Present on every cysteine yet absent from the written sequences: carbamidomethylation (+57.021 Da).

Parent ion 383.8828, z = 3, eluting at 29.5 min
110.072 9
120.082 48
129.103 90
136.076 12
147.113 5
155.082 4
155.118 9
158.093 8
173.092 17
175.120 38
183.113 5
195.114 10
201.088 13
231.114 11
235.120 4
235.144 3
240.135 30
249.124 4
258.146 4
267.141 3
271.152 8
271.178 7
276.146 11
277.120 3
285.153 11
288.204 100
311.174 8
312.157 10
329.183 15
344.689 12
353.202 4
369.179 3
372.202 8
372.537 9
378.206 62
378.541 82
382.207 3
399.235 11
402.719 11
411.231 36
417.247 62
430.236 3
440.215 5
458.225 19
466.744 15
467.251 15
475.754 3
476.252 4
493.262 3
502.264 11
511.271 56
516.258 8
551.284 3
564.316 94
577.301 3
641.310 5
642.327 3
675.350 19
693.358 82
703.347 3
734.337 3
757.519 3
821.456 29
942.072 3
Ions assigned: 120.082: immonium F; 158.093: y1-NH3; 173.092: int(AE-CO); 175.120: y1; 183.113: b2-NH3; 201.088: int(AE); 240.135: int(EK-H2O); 249.124: int(EF-CO); 258.146: int(EK); 271.178: y2-NH3; 277.120: int(EF); 285.153: b5-NH3²⁺; 288.204: y2; 311.174: b3-H2O; 312.157: b3-NH3; 329.183: b3; 378.206: parent-NH3³⁺; 378.541: parent-NH3³⁺ iso1; 399.235: y3-H2O; 402.719: y6-NH3²⁺; 411.231: y6²⁺; 417.247: y3; 458.225: int(AEKE); 466.744: y7-H2O²⁺; 467.251: y7-H2O²⁺ iso1; 475.754: y7²⁺; 476.252: y7²⁺ iso1; 502.264: y8-H2O²⁺; 511.271: y8²⁺; 564.316: y4; 675.350: y5-H2O; 693.358: y5; 821.456: y6
Possible sequences:
- KAEKEFELR (confident, 99%)
Modified residues: none | Molecular formula: C51H84N14O16 | Precursor error: +6.6 ppm | Matched intensity: 78% | Cleavages seen: 8 of 8 | Taxon: Homo sapiens | Residues whose order the peaks leave open: none

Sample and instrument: In terms of species, the sample is from Homo sapiens. Digestion enzyme: trypsin. MS/MS fragmentation: HCD.